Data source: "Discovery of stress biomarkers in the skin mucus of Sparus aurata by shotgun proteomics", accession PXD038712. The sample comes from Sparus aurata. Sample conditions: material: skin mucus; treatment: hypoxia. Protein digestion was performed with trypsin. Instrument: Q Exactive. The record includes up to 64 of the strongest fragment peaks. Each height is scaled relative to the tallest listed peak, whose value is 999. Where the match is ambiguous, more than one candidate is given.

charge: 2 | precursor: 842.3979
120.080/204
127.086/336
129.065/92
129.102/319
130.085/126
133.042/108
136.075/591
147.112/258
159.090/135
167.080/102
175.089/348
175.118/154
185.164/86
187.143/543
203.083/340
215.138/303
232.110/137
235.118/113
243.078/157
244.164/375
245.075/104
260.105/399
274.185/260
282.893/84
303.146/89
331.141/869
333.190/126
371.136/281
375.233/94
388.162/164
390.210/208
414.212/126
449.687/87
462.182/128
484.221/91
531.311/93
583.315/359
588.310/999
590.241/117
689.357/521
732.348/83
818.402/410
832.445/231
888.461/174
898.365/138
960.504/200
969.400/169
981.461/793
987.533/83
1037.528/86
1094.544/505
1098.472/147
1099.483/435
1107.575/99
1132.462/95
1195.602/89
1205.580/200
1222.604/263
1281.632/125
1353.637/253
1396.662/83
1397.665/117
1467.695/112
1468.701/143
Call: AMQMQLYETPTGWK
Confidence: 0.99
Modified residues: none | Calculated monoisotopic mass: 1682.7796 Da | Observed mass: 1682.781 Da | Residues whose order the peaks leave open: A1-M2, P10-T11
Identified fragments:
- y5+, 588.310
- b3+, 331.141
- y8+, 981.461
- Imm-Y, 136.075
- y6+, 689.357
- y9+, 1094.544
- y7+, 818.402
- int MQ, 260.105
- a2+, 175.089
- b2+, 203.083
- y1-H2O+, 129.102
- y10+, 1222.604
- y1+, 147.112
- y11+, 1353.637
- y3+, 390.210
- y10-NH3+, 1205.580
- int QMQ, 388.162
- int MQ-CO, 232.110
- Imm-W, 159.090
- b4+, 462.182
- y1-NH3+, 130.085
- y2+, 333.190
- b5+, 590.241
- a3+, 303.146
- y12-H2O++, 732.348